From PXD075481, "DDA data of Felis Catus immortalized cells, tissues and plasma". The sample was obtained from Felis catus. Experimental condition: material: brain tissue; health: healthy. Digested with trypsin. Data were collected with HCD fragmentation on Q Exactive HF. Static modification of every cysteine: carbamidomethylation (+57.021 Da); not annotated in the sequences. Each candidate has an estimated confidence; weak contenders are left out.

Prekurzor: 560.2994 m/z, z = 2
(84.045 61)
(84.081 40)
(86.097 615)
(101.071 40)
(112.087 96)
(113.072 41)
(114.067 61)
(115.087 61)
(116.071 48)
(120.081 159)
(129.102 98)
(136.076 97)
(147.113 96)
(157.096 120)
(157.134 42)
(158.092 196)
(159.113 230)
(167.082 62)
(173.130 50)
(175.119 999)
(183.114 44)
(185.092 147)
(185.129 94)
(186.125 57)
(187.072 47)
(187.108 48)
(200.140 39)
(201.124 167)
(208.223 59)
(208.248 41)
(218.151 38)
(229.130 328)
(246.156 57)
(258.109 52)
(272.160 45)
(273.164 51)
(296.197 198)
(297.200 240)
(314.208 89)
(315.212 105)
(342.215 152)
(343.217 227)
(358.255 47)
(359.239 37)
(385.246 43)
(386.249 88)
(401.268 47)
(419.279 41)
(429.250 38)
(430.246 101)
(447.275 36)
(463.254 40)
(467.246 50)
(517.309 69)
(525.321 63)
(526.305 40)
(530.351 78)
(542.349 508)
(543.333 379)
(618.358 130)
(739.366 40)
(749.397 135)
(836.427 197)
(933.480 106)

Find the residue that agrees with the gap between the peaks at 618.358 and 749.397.
It works out to 131.039, which fits methionine (M) (residue mass 131.040).

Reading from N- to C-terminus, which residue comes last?
R, arginine.

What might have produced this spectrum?
SVPSMTSAALR (98%)

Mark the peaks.
86.10 [Imm-L/I], 112.09 [Imm-R-NH3], 158.09 [y1-NH3], 159.11 [a2], 175.12 [y1], 187.11 [b2], 342.22 [y3-NH3], 359.24 [y3], 467.25 [y9++], 517.31 [y5], 618.36 [y6], 749.40 [y7], 836.43 [y8], 933.48 [y9]